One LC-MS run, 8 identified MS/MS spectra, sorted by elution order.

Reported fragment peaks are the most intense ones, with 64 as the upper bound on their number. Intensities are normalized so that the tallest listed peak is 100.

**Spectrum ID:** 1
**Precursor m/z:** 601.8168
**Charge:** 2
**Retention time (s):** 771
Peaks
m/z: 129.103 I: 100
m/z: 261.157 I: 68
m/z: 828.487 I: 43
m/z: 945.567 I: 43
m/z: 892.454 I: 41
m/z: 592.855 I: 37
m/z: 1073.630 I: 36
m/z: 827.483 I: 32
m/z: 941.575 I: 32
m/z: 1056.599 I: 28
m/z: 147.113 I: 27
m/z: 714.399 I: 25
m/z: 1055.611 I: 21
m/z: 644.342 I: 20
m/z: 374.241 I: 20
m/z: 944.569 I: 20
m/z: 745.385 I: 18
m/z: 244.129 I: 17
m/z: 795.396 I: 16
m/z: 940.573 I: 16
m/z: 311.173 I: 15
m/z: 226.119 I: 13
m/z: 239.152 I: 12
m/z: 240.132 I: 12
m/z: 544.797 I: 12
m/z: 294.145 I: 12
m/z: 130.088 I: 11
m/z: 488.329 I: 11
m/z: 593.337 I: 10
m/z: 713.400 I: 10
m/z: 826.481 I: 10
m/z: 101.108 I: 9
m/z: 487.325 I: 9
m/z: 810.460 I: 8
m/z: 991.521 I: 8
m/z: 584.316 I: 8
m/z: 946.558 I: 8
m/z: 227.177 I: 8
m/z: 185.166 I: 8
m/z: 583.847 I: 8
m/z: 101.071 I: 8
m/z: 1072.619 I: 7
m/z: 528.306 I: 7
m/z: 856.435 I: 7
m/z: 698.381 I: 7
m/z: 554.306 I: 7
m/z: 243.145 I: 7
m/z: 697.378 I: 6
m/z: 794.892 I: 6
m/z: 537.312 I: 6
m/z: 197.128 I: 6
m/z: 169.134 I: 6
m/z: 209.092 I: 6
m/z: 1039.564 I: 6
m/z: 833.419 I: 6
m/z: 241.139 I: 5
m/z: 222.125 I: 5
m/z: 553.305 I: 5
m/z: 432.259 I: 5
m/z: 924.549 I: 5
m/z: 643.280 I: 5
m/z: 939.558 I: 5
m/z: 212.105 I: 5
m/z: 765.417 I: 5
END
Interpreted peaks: 432.259 [y3+ +EKR] | 644.342 [y5+ +PD] | 745.385 [y6+ +T] | 892.454 [y7+ +F] | 991.521 [y8+ +V] | 544.797 [y9++ +P] | 212.105 [b2+ +NP] | 311.173 [b3+ +V] | 294.145 [b3-NH3+] | 101.108 [imm(K)]
Hits:
1. NPVFTPDEKR: 90%
Modifications: none | Formula: C53H83N15O17 | Calculated monoisotopic mass: 1201.6091 Da | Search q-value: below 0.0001
Looks chimeric with: KQGNTALLINK, charge 2, m/z 600.37; its peaks: 147.113 [y1+] | 261.157 [y2+] | 374.241 [y3+] | 487.325 [y4+] | 713.400 [b7+] | 826.481 [b8+]

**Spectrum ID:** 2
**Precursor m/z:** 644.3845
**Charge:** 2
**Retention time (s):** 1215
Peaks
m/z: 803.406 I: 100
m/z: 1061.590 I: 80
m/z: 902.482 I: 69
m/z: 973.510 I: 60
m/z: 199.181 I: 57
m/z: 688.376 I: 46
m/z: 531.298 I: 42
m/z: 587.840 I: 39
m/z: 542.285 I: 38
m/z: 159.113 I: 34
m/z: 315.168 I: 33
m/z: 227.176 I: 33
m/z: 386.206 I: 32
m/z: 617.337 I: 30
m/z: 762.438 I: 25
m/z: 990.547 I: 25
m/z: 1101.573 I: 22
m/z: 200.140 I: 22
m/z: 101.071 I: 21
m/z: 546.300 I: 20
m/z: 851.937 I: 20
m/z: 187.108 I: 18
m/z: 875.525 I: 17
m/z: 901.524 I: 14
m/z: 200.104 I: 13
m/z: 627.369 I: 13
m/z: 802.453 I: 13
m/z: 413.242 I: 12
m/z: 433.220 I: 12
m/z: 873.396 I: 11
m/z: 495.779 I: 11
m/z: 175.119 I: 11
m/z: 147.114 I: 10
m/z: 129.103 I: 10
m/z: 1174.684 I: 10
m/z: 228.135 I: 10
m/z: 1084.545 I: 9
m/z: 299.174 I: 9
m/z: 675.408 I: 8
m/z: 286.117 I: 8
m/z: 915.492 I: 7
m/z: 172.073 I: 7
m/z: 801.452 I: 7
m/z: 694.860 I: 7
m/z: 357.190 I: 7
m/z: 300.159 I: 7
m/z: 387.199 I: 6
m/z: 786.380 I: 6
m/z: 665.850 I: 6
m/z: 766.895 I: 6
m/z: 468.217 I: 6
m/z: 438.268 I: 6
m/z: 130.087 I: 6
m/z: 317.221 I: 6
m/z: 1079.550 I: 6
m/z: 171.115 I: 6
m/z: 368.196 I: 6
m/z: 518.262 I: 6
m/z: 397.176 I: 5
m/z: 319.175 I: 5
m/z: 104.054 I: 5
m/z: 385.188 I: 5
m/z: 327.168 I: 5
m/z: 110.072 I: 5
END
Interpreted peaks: 147.114 [y1+ +K] | 317.221 [y3+ +GI] | 675.408 [y6+ +KTE] | 762.438 [y7+ +S] | 875.525 [y8+ +L] | 438.268 [y8++] | 990.547 [y9+ +D] | 495.779 [y9++] | 1061.590 [y10+ +A] | 531.298 [y10++] | 1174.684 [y11+ +L] | 587.840 [y11++] | 227.176 [b2+ +IL] | 413.242 [b4+ +AD] | 129.103 [y1-H2O+] | 130.087 [y1-NH3+] | 199.181 [a2+] | 300.159 [int LAD]
Hits:
1. ILADLSKTEGIK: 99%
Modifications: none | Formula: C57H102N14O19 | Calculated monoisotopic mass: 1286.7446 Da | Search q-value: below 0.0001
Looks chimeric with: GNNVVLAVGQDAK, charge 2, m/z 642.85; its peaks: 172.073 [b2+] | 286.117 [b3+] | 385.188 [b4+] | 518.262 [y5+] | 801.452 [y8+]

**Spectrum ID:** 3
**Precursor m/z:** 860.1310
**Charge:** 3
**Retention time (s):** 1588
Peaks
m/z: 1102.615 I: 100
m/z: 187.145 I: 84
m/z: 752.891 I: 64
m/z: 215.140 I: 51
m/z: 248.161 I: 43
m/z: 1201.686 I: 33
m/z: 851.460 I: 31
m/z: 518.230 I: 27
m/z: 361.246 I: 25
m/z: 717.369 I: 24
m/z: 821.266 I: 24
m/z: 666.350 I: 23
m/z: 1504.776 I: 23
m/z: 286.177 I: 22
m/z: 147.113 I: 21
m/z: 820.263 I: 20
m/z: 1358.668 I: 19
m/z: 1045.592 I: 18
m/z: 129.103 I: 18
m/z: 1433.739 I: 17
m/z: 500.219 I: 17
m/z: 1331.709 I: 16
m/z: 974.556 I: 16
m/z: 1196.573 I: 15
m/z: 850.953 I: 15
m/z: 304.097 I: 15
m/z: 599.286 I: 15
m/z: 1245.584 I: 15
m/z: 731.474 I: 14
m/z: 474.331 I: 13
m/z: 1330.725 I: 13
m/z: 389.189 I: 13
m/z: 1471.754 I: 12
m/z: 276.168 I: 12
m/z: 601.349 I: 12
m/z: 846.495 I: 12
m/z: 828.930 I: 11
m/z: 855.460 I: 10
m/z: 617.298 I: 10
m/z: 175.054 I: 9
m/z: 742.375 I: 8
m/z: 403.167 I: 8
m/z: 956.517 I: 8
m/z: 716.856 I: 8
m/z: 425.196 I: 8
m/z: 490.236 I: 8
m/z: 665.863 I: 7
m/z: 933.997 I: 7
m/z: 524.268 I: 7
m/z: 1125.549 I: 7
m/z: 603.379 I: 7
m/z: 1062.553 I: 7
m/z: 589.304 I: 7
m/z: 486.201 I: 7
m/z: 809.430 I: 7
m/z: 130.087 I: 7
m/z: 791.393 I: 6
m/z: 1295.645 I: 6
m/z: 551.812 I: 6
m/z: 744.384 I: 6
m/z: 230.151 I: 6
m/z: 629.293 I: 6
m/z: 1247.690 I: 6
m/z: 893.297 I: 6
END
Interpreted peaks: 276.168 [y2+ +TR] | 791.393 [y7+] | 666.350 [y12++] | 828.930 [y15++ +PLD] | 933.997 [y17++ +PL] | 1062.553 [y20++ +ADA]
Hits:
1. VLNKADAPLPLDPSEKVSAEIDTR: 90%
Modifications: none | Formula: C112H188N30O39 | Calculated monoisotopic mass: 2577.3650 Da | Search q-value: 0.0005
Looks chimeric with: GMVHVTGGGFYDNIPR, charge 2, m/z 860.42; its peaks: 425.196 [b4+] | 524.268 [b5+] | 1196.573 [y11+] | 1295.645 [y12+]

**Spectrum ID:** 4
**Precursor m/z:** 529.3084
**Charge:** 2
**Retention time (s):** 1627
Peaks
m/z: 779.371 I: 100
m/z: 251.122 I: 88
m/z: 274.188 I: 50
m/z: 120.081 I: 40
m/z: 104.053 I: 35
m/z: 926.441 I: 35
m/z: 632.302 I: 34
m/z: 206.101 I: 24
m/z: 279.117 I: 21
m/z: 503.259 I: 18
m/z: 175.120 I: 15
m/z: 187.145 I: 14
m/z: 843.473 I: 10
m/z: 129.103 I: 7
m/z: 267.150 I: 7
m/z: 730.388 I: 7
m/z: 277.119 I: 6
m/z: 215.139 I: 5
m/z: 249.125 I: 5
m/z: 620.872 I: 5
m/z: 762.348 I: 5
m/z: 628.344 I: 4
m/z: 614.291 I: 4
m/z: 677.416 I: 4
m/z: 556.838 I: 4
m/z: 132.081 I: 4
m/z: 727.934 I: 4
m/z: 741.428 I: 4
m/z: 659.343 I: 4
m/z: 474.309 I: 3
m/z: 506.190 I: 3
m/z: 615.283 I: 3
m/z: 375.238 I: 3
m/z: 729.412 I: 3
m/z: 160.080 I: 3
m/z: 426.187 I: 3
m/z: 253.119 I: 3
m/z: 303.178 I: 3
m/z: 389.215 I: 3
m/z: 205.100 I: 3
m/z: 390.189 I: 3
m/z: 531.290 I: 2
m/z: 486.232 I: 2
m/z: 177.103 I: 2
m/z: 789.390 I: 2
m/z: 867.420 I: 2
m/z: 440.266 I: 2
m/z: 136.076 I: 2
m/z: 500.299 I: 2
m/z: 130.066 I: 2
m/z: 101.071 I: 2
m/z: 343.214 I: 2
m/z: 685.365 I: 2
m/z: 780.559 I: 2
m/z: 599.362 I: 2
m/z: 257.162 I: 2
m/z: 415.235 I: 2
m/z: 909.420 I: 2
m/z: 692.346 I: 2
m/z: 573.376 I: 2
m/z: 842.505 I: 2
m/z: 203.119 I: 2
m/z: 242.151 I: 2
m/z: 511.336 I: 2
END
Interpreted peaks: 175.120 [y1+ +R] | 303.178 [y3+ +GA] | 531.290 [y5+ +LD] | 659.343 [y6+ +Q] | 730.388 [y7+ +A] | 843.473 [y8+ +L] | 215.139 [b2+ +TI] | 187.145 [a2+] | 101.071 [imm(Q)]
Hits:
1. TILAQLDGAR: 90%
Modifications: none | Formula: C45H80N14O15 | Calculated monoisotopic mass: 1056.5928 Da | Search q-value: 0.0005
Looks chimeric with: MFFENDVR, charge 2, m/z 529.25; its peaks: 274.188 [y2+] | 279.117 [b2+] | 389.215 [y3+] | 426.187 [b3+] | 503.259 [y4+] | 632.302 [y5+] | 779.371 [y6+] | 926.441 [y7+]

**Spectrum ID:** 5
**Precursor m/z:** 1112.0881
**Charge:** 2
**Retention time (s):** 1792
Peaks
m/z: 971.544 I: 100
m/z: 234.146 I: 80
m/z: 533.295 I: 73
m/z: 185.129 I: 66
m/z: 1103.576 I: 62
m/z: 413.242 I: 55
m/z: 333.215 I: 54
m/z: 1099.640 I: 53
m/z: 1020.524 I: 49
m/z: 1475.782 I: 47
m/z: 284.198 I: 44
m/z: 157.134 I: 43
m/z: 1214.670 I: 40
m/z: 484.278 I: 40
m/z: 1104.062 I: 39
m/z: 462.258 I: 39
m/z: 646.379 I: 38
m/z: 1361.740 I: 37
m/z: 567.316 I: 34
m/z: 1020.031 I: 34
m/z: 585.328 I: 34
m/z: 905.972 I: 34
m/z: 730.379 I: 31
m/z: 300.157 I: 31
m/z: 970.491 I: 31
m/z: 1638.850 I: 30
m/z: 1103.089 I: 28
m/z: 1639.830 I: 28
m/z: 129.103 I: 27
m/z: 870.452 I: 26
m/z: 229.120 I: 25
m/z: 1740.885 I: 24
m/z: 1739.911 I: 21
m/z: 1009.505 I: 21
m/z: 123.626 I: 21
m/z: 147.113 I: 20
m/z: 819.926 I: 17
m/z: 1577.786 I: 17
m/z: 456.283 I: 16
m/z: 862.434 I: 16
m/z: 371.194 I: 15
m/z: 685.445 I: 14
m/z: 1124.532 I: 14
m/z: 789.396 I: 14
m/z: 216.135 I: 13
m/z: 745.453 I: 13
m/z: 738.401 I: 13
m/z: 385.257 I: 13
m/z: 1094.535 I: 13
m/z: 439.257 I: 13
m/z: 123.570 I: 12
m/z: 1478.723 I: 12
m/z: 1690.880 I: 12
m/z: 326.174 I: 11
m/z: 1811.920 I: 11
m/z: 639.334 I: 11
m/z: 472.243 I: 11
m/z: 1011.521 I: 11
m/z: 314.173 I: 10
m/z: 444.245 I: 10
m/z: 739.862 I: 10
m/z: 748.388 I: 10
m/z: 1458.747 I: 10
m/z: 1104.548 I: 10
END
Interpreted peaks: 147.113 [y1+ +K] | 234.146 [y2+ +S] | 333.215 [y3+ +V] | 462.258 [y4+ +E] | 533.295 [y5+ +A] | 646.379 [y6+ +I] | 745.453 [y7+ +V] | 971.544 [y9+ +PE] | 1099.640 [y10+ +K] | 1214.670 [y11+ +D] | 1361.740 [y12+ +F] | 1475.782 [y13+ +N] | 738.401 [y13++] | 1638.850 [y14+ +Y] | 819.926 [y14++] | 870.452 [y15++ +T] | 905.972 [y16++ +A] | 970.491 [y17++ +E] | 1020.031 [y18++ +V] | 185.129 [b2+ +AI] | 284.198 [b3+ +V] | 413.242 [b4+ +E] | 484.278 [b5+ +A] | 585.328 [b6+ +T] | 748.388 [b7+ +Y] | 862.434 [b8+ +N] | 1009.505 [b9+ +F] | 1124.532 [b10+ +D] | 1478.723 [b13+ +KPE] | 739.862 [b13++] | 1577.786 [b14+ +V] | 789.396 [b14++] | 1690.880 [b15+ +I] | 129.103 [y1-H2O+] | 216.135 [y2-H2O+] | 444.245 [y4-H2O+] | 1458.747 [y13-NH3+] | 567.316 [b6-H2O+] | 730.379 [b7-H2O+] | 157.134 [a2+] | 456.283 [a5+] | 1103.089 [precursor-H2O++] | 1103.576 [precursor-NH3++] | 229.120 [int VE] | 300.157 [int VEA] | 314.173 [int IAE] | 326.174 [int PEV] | 439.257 [int PEVI] | 639.334 [int PEVIAE] | 1020.524 [y18++ M+1]
Hits:
1. AIVEATYNFDKPEVIAEVSK: 99%
Modifications: none | Formula: C101H159N23O33 | Calculated monoisotopic mass: 2222.1471 Da | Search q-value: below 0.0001

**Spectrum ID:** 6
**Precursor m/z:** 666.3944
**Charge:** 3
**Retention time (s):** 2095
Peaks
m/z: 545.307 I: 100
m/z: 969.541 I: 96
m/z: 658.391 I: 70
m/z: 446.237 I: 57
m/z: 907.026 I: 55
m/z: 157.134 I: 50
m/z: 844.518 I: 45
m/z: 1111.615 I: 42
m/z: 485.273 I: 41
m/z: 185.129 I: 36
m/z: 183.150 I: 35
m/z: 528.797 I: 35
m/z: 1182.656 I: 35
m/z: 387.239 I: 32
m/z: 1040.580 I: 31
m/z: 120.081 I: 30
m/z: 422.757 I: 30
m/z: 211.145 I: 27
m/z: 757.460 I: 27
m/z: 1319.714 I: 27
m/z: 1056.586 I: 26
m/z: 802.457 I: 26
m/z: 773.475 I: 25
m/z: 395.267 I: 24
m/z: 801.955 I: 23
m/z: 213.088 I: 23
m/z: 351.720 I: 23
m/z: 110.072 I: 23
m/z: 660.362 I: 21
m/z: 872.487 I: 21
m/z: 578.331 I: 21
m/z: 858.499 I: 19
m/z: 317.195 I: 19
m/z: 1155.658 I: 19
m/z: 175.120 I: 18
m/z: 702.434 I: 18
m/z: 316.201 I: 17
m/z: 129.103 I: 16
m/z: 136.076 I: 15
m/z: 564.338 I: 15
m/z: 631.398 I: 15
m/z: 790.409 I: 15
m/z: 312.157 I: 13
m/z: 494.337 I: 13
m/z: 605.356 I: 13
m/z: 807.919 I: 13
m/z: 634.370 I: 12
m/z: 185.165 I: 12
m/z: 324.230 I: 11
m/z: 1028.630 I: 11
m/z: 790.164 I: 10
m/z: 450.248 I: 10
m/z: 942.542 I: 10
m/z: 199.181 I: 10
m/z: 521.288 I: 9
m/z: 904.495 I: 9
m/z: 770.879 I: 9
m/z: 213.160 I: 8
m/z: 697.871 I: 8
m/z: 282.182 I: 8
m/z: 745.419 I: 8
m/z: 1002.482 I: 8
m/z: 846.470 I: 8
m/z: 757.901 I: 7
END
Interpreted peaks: 175.120 [y1+ +R] | 317.195 [y3+ +AA] | 446.237 [y4+ +E] | 545.307 [y5+ +V] | 658.391 [y6+ +L] | 757.460 [y7+ +V] | 872.487 [y8+ +D] | 969.541 [y9+ +P] | 485.273 [y9++] | 1040.580 [y10+ +A] | 1111.615 [y11+ +A] | 1182.656 [y12+ +A] | 1319.714 [y13+ +H] | 660.362 [y13++] | 745.419 [y15++ +AV] | 801.955 [y16++ +L] | 858.499 [y17++ +L] | 907.026 [y18++ +P] | 942.542 [y19++ +A] | 185.129 [b2+ +IA] | 282.182 [b3+ +P] | 395.267 [b4+ +L] | 1028.630 [b11+] | 157.134 [a2+] | 183.150 [int PL-CO] | 185.165 [int VL-CO] | 211.145 [int PL] | 213.088 [int PD] | 213.160 [int VL] | 312.157 [int PDV] | 324.230 [int PLL] | 494.337 [int PLLAV] | 631.398 [int PLLAVH] | 110.072 [imm(H)] | 802.457 [y16++ M+1]
Hits:
1. IAPLLAVHAAAPDVLVEAAR: 99%
Modifications: none | Formula: C91H153N25O25 | Calculated monoisotopic mass: 1996.1469 Da | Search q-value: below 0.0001

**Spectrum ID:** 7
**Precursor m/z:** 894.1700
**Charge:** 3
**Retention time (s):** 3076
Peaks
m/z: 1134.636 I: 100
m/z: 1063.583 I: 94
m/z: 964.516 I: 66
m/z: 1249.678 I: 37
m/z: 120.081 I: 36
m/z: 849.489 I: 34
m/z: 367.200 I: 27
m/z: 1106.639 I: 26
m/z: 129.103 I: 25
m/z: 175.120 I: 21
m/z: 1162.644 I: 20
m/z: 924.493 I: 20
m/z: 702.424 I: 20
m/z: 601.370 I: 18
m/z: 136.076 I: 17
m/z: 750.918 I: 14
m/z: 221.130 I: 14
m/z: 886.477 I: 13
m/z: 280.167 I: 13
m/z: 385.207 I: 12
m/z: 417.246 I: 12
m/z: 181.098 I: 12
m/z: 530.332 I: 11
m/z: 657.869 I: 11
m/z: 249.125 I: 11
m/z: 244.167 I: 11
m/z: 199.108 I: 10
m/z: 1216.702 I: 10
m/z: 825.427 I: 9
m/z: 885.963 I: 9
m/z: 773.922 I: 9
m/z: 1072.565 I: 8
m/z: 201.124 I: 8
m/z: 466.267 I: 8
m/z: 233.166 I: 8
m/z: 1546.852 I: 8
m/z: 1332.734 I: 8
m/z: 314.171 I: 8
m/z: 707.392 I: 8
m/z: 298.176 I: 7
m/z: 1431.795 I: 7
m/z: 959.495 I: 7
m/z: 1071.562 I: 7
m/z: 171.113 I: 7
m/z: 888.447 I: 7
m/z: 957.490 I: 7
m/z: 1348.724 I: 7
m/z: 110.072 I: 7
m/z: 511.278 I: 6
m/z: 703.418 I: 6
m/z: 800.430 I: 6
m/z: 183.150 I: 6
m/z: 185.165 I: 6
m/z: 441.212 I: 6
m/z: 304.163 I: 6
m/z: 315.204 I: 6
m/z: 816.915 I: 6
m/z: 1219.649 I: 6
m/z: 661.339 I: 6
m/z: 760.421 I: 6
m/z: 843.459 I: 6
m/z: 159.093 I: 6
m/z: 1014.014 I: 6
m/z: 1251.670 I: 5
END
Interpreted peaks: 175.120 [y1+ +R] | 304.163 [y2+ +E] | 417.246 [y3+ +L] | 530.332 [y4+ +I] | 601.370 [y5+ +A] | 702.424 [y6+ +T] | 849.489 [y7+ +F] | 964.516 [y8+ +D] | 1063.583 [y9+ +V] | 1162.644 [y10+ +V] | 1249.678 [y11+ +S] | 1546.852 [y14+ +PTV] | 773.922 [y14++] | 1106.639 [y20++] | 1216.702 [y22++ +GY] | 249.125 [b2+ +FT] | 825.427 [b7+] | 924.493 [b8+ +V] | 511.278 [b9++ +P] | 1134.636 [b10+ +I] | 1332.734 [b12+ +PT] | 1431.795 [b13+ +V] | 657.869 [b12-H2O++] | 707.392 [b13-H2O++] | 750.918 [b14-H2O++] | 221.130 [a2+] | 171.113 [int PT-CO] | 181.098 [int PT-H2O] | 199.108 [int PT] | 201.124 [int SL] | 280.167 [int PTV-H2O] | 298.176 [int PTV] | 314.171 [int VVD] | 385.207 [int PTVS] | 120.081 [imm(F)] | 136.076 [imm(Y)]
Hits:
1. FTGYSLRVPIPTVSVVDFTAILER: 99%
Modifications: none | Formula: C125H198N30O35 | Calculated monoisotopic mass: 2679.4636 Da | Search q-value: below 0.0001

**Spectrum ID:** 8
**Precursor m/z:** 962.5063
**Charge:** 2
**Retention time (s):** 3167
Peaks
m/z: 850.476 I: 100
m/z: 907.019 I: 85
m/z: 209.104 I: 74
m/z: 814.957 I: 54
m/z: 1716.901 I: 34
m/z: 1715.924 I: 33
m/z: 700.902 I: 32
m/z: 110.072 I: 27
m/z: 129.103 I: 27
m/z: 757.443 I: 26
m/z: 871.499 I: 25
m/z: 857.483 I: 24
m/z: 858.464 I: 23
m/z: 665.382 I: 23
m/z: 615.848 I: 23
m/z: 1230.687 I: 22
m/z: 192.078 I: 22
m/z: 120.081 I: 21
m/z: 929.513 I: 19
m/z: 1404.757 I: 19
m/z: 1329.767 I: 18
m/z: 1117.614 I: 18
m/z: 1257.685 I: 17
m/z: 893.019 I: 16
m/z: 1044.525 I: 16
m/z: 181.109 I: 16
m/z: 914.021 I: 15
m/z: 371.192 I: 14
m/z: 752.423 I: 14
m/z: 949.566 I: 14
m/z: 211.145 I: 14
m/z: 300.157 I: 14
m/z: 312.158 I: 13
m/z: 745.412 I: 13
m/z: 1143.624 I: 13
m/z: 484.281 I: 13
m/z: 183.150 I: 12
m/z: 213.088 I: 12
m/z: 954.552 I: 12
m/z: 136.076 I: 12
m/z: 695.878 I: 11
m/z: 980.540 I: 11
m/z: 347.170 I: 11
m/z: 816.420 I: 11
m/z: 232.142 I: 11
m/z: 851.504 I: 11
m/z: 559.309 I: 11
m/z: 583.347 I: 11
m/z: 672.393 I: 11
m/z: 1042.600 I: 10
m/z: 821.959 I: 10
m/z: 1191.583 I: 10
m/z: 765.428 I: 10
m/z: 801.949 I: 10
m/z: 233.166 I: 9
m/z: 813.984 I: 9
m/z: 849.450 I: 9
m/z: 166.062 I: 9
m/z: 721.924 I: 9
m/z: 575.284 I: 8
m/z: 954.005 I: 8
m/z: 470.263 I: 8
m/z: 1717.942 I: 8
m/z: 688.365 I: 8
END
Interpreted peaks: 232.142 [y2+ +GR] | 347.170 [y3+ +D] | 575.284 [y5+ +LD] | 688.365 [y6+ +I] | 816.420 [y7+ +Q] | 929.513 [y8+ +L] | 1042.600 [y9+ +L] | 1143.624 [y10+ +T] | 1257.685 [y11+ +N] | 1404.757 [y12+ +F] | 752.423 [y13++ +V] | 1715.924 [y15+ +PD] | 858.464 [y15++] | 209.104 [b2+ +AH] | 849.450 [y15-H2O++] | 181.109 [a2+] | 954.005 [precursor-NH3++] | 312.158 [int PDV] | 470.263 [int QILD] | 110.072 [imm(H)] | 120.081 [imm(F)]
Hits:
1. AHPDVFNTLLQILDDGR: 99%
Modifications: none | Formula: C85H134N24O27 | Calculated monoisotopic mass: 1922.9850 Da | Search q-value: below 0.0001

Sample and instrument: The study covers Nitratidesulfovibrio vulgaris str. Hildenborough and Methanococcus maripaludis S2. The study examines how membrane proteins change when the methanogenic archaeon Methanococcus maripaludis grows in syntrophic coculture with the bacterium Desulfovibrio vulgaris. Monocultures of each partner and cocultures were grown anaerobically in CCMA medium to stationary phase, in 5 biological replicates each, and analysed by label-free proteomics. Proteins were proteolysed with trypsin. Run on Orbitrap Exploris 480, fragmented with HCD.